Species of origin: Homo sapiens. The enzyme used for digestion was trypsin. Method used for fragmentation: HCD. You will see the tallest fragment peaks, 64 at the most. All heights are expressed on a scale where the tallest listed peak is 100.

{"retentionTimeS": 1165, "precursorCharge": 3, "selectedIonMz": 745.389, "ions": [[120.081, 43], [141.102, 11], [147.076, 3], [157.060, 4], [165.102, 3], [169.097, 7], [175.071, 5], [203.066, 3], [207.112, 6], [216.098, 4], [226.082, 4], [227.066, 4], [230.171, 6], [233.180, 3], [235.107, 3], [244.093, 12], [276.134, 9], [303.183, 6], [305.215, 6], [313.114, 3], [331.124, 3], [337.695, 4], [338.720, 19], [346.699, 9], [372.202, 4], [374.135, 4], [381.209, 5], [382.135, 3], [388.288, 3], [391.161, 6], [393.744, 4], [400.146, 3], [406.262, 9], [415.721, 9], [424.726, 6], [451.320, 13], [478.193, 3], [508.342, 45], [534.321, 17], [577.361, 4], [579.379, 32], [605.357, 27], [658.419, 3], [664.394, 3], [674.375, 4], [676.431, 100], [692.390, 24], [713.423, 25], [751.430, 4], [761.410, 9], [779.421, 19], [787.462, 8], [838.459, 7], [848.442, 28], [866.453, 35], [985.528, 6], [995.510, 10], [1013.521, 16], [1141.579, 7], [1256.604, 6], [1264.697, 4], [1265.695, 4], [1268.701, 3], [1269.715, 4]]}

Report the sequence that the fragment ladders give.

The precursor at m/z 745.389 with charge 3+ has a neutral mass of 2233.145 Da.

y series, C-terminal residue first, counted from water plus a proton (19.018):
y1 451.320: +432.302 = K(+304.21)
y2 508.342: +57.022 = G
y3 579.379: +71.037 = A
y4 676.431: +97.052 = P
Going from the last y ion to the whole peptide (MH+): 1557.72 = a gap (residues unknown)

Starting from a proton (1.007), the b series reads from the N-terminus:
b1 406.262: +405.255 = T with the terminal +304.21
b2 534.321: +128.059 = Q
b3 605.357: +71.036 = A
b4 692.390: +87.033 = S
b5 779.421: +87.031 = S
b6 866.453: +87.032 = S
b7 1013.521: +147.068 = F
b8 1141.579: +128.058 = Q
b9 1256.604: +115.025 = D

From b 1256.604, y 676.431 and the neutral mass: 302.12 = a gap (residues unknown)

Partial sequence: (tmtpro)-TQASSSFQD<gap 302.12>PAGK(tmtpro).

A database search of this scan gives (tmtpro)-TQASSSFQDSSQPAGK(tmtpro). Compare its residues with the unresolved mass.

SSQ accounts for the 302.12 gap (calc. 302.123).
Its calculated mass is 2233.147 Da, and the precursor gives 2233.145.

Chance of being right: 0.99
Peak labels:
- y1, 451.32
- y2, 508.34
- y3, 579.38
- y4, 676.43
- y4^2, 338.72
- b1, 406.26
- b2, 534.32
- b3, 605.36
- b4, 692.39
- b5, 779.42
- b6, 866.45
- b7, 1013.52
- b8, 1141.58
- b9, 1256.60
- y4-H2O, 658.42
- y5-NH3, 787.46
- b4-H2O, 674.38
- b5-H2O, 761.41
- b6-H2O, 848.44
- b7-H2O, 995.51
- a3, 577.36
- a4, 664.39
- a5, 751.43
- a6, 838.46
- a7, 985.53
- internal PA-CO, 141.10
- internal SS-CO, 147.08
- internal SS-H2O, 157.06
- internal PA, 169.10
- internal SS, 175.07
- internal DS, 203.07
- internal SF-CO, 207.11
- internal SQ, 216.10
- internal SF, 235.11
- internal QD, 244.09
- internal FQ, 276.13
- internal QDS-H2O, 313.11
- internal QDS, 331.12
- internal FQD, 391.16
- internal SFQD, 478.19
- imm. F, 120.08
- intact tag, 305.22